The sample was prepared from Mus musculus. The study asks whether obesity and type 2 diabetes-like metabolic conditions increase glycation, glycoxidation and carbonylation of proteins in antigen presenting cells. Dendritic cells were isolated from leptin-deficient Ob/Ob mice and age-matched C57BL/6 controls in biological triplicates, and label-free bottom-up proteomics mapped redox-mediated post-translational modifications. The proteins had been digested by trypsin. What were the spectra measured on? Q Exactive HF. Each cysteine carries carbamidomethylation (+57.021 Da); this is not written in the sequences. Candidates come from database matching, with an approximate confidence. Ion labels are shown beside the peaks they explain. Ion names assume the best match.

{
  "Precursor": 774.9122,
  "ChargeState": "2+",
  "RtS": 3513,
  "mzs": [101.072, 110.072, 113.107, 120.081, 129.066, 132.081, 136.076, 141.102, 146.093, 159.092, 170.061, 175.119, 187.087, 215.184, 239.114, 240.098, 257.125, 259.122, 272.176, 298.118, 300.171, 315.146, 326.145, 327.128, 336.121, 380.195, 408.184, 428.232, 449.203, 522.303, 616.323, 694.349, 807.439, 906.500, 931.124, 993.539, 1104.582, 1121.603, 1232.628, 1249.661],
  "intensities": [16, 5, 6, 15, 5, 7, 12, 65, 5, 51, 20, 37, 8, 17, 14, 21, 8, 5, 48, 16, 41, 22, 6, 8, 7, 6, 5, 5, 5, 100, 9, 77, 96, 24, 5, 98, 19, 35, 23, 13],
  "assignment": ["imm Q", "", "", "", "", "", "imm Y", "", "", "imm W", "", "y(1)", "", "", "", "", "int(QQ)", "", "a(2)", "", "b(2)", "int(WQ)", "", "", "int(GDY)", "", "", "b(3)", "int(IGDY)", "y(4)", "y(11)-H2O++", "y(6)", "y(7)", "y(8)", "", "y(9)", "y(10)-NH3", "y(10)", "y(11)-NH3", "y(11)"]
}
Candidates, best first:
1) IWQQSVIGDYLAR (prob. 99%)
Error: +0.1 ppm
Bond coverage: 8 of 12
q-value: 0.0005
Neutral mass: 1547.810 Da
Specificity: one end was not made by the enzyme
Residues whose order the peaks leave open: I1-W2, G8-D9, Y10-A12